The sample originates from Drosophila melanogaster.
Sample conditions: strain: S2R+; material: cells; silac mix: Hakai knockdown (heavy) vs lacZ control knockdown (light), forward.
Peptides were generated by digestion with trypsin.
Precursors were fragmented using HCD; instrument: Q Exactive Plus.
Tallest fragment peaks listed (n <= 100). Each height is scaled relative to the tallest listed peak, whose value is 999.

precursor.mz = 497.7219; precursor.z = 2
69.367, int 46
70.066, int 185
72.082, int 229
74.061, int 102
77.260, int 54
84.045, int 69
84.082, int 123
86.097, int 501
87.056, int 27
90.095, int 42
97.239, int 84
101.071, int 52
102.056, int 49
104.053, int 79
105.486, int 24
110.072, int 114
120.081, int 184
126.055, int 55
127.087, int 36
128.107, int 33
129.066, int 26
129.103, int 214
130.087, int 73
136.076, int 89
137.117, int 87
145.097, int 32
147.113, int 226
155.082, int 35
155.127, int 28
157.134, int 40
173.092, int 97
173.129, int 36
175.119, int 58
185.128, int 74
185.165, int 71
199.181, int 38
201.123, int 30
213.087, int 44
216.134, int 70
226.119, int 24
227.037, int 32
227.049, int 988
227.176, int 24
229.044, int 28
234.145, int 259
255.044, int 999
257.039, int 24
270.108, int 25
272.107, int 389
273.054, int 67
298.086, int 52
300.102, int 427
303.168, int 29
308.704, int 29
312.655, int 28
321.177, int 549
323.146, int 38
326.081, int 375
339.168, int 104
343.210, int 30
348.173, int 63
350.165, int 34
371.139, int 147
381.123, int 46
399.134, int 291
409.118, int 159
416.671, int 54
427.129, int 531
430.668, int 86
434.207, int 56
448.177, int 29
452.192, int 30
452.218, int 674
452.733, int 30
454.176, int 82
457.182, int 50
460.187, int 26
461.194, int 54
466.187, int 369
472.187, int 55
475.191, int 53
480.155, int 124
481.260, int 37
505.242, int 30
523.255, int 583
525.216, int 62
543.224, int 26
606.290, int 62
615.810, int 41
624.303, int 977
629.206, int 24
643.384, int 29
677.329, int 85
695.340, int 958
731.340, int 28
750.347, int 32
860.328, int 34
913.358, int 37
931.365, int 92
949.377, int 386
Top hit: C[Nethylmaleimide]AATAMSSK
Estimated probability: 0.99
Also possible: none close
Mods: N-ethylmaleimide on C1 | Precursor mass error: +3.3 ppm | Backbone bonds with an ion: 7 of 8 | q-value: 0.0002 | From protein: T-complex protein 1 subunit eta (CCT7, Q9VHL2) | Position in protein: 157-165 | Measured neutral mass: 993.429 Da | Order not fixed by the main ion series: C1-A2
Marked peaks:
mz,ion
147.113,y1
234.145,y2
321.177,y3
452.218,y4
523.255,y5
624.303,y6
312.655,y6^2
695.340,y7
348.173,y7^2
300.102,b2
371.139,b3
472.187,b4
543.224,b5
129.103,y1-H2O
130.087,y1-NH3
216.134,y2-H2O
303.168,y3-H2O
434.207,y4-H2O
505.242,y5-H2O
606.290,y6-H2O
677.329,y7-H2O
339.168,y7-H2O^2
454.176,b4-H2O
525.216,b5-H2O
272.107,a2
145.097,internal-AT-CO
155.082,internal-AT-H2O
173.092,internal-AT
74.061,immonium T
84.082,immonium K-NH3
104.053,immonium M